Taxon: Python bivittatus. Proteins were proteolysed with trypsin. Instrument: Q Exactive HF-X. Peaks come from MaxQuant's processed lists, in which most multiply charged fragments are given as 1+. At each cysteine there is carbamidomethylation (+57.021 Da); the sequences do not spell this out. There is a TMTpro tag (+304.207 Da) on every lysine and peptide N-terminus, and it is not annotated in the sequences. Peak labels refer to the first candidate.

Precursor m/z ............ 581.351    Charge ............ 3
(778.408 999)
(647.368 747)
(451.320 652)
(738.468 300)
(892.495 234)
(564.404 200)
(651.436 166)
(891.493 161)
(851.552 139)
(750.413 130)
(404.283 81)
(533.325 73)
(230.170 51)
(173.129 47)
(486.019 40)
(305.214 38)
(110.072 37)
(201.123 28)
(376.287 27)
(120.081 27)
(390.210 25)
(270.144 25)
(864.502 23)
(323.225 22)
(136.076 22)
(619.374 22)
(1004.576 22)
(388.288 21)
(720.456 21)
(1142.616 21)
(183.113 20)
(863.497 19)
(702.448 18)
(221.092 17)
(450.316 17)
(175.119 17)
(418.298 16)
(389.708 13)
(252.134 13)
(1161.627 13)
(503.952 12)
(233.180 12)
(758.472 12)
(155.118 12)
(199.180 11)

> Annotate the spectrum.
y1	451.32
y2	564.40
y3	651.44
y4	738.47
y5	851.55
b1	404.28
b2	533.33
b3	647.37
b4	778.41
b5	891.49
b6	1004.58
y4-H2O	720.46
a1	376.29
a3	619.37
a4	750.41
a5	863.50
int(IS-CO)	173.13
int(IS-H2O)	183.11
int(IS)	201.12
tag ion	305.21

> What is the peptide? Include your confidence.
VENMIISSIK
Chance of being right: 99%

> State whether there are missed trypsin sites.
Missed cleavages: none.